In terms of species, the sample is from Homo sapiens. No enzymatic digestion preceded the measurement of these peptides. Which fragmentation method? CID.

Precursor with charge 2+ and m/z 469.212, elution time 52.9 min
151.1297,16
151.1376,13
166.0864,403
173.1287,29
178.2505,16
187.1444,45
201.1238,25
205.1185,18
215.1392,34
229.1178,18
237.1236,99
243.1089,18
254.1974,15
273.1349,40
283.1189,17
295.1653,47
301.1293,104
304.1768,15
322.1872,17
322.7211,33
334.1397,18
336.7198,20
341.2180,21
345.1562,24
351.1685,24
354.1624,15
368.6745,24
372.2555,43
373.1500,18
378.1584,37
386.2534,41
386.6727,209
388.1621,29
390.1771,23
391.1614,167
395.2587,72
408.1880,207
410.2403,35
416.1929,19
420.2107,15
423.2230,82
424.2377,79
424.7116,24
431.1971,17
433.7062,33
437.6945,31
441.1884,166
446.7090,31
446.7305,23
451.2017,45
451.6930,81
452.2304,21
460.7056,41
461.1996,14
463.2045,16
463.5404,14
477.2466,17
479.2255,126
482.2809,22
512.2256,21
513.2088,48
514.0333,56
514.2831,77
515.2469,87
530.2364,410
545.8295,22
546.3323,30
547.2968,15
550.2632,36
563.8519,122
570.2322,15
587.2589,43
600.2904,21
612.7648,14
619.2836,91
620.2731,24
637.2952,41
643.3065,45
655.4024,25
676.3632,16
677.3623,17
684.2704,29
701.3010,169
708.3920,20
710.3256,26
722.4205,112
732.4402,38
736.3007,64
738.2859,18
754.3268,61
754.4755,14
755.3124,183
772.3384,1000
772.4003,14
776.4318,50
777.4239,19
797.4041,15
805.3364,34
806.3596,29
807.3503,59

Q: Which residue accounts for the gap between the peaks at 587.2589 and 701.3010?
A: The separation is 114.0421, consistent with asparagine (N) at residue mass 114.0429.

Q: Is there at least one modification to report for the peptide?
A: No.

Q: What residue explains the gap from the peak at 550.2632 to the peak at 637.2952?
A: It works out to 87.0320, which fits serine (S) (residue mass 87.0320).

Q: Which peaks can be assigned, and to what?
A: 166.0864 = y1, 237.1236 = y2, 243.1089 = int. AGN, 273.1349 = a2, 283.1189 = b2-18, 301.1293 = b2, 334.1397 = y3-17, 345.1562 = int. WSA, 351.1685 = y3, 388.1621 = b3, 390.1771 = y4-18, 391.1614 = y4-17, 408.1880 = y4, 416.1929 = int. WSAA, 441.1884 = b4-18, 479.2255 = y5, 512.2256 = b5-18, 513.2088 = b5-17, 530.2364 = b5, 550.2632 = y6, 570.2322 = b6-17, 587.2589 = b6, 619.2836 = y7-18, 620.2731 = y7-17, 637.2952 = y7, 684.2704 = b7-17, 701.3010 = b7, 754.3268 = b8-18, 755.3124 = b8-17, 772.3384 = b8

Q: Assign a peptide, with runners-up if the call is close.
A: NWSAAGNAF
Probability correct: 99%
Alternative assignments: none close

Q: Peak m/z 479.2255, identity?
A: At m/z 479.2255: y5, corresponding to the last 5 residues (AGNAF), charge 1+.

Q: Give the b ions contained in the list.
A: b2, b3, b5, b6, b7 and b8.

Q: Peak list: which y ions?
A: y1, y2, y3, y4, y5, y6 and y7.